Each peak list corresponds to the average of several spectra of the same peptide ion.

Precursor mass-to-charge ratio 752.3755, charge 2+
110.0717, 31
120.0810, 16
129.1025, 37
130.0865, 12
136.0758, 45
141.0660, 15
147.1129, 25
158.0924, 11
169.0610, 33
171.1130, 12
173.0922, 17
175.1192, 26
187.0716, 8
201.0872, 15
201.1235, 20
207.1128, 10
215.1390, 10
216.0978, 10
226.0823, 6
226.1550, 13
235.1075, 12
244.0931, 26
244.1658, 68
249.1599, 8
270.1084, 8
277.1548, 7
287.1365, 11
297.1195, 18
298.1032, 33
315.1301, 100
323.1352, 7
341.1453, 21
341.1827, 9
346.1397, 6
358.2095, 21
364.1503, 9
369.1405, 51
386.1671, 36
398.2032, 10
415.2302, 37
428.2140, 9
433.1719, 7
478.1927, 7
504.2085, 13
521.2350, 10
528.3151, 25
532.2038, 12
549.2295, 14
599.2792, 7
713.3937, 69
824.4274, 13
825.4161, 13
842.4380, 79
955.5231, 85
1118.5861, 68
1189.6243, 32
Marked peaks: 147.11 [y1 +K]; 244.17 [y2 +P]; 358.21 [y3 +N]; 415.23 [y4 +G]; 528.32 [y5 +L]; 713.39 [y7 +GQ]; 842.44 [y8 +Q[Deamidated]]; 955.52 [y9 +L]; 1118.59 [y10 +Y]; 1189.62 [y11 +A]; 315.13 [b3 +ANE]; 386.17 [b4 +A]; 549.23 [b5 +Y]; 129.10 [y1-H2O]; 130.09 [y1-NH3]; 226.16 [y2-H2O]; 341.18 [y3-NH3]; 398.20 [y4-NH3]; 825.42 [y8-NH3]; 169.06 [b2-NH3]; 297.12 [b3-H2O]; 298.10 [b3-NH3]; 369.14 [b4-NH3]; 532.20 [b5-NH3]; 158.09 [a2]; 287.14 [a3]; 521.24 [a5]; 171.11 [internal LG]; 173.09 [internal EA-CO]; 187.07 [internal Q[Deamidated]G]; 201.09 [internal EA]; 207.11 [internal AY-CO]; 216.10 [internal NE-CO]; 226.08 [internal NE-H2O]; 235.11 [internal AY]; 244.09 [internal NE]; 249.16 [internal YL-CO]; 277.15 [internal YL]; 346.14 [internal EAY-H2O]; 364.15 [internal EAY]; 428.21 [internal LQ[Deamidated]GQ]; 478.19 [internal NEAY]; 136.08 [Y immonium]
First choice: ANEAYLQ[Deamidated]GQLGNPK
Reliability: 0.95
PTMs: deamidation on Q7 | Theoretical neutral mass: 1502.7365 Da | Intensity explained: 86% | Backbone bonds with an ion: 10 of 13 | Organism: Escherichia coli | Order taken from the database: A1-E3, G8-Q9

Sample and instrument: This one is from Escherichia coli. MS/MS fragmentation: HCD.